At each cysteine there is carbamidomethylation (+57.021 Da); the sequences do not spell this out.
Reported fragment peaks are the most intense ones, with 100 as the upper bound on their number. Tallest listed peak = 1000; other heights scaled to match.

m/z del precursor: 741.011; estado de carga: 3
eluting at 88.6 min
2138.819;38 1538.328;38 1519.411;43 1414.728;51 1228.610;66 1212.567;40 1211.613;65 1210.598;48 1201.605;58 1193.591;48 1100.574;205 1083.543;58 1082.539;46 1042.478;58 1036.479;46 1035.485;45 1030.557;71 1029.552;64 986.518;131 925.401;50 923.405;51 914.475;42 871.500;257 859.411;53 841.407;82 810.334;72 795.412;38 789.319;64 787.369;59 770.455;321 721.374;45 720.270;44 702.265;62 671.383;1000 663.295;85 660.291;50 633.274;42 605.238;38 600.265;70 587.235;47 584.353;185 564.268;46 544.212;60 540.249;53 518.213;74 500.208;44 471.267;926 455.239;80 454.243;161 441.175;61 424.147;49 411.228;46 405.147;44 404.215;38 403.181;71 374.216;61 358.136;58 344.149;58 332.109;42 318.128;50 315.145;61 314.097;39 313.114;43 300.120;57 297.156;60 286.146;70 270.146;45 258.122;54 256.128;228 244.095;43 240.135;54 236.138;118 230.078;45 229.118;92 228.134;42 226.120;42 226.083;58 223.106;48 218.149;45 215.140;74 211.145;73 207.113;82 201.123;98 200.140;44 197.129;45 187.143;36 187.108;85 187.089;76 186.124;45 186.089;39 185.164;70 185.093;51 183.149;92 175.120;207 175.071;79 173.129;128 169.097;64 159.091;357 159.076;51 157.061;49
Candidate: SSVEDSMAWQNDTVSLPAQR, probability 99%
Elemental formula: C92H145N27O35S | Intensity explained: 67% | Bonds covered: 15 of 19 | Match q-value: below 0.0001 | Organism: Cupriavidus metallidurans | Measured neutral mass: 2220.011 Da | Order not shown by the fragments: V3-E4, M7-A8, A18-Q19
Fragment ions:
175.120	y1
374.216	y3
471.267	y4
236.138	y4++
584.353	y5
671.383	y6
770.455	y7
871.500	y8
986.518	y9
1100.574	y10
1228.610	y11
1414.728	y12
175.071	b2
403.181	b4
518.213	b5
605.238	b6
286.146	y2-NH3
454.243	y4-NH3
1082.539	y10-H2O
1083.543	y10-NH3
1210.598	y11-H2O
1211.613	y11-NH3
157.061	b2-H2O
256.128	b3-H2O
500.208	b5-H2O
587.235	b6-H2O
789.319	b8-H2O
169.097	int. PA
173.129	int. TV-CO
183.149	int. LP-CO
187.108	int. SV
201.123	int. TV
211.145	int. LP
229.118	int. VE
230.078	int. ND
258.122	int. AW
297.156	int. PAQ
314.097	int. EDS-H2O
315.145	int. WQ
332.109	int. EDS
358.136	int. QND
405.147	int. DSMA
544.212	int. WQND
159.091	imm W
Probably mixed in: IM(ox)HMALQIGDAVIM(ox)GSDGEAK (3+, m/z 740.35): y2 218.149, y4 404.215, b5 600.265, y7 663.295, y8 810.334, b7 841.407

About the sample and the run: Species of origin: Cupriavidus metallidurans CH34. Sample conditions: medium: Tris-buffered mineral salt medium with sodium gluconate. The sample was digested using trypsin. The measurements used Orbitrap Exploris 480 as the mass spectrometer and HCD for fragmentation.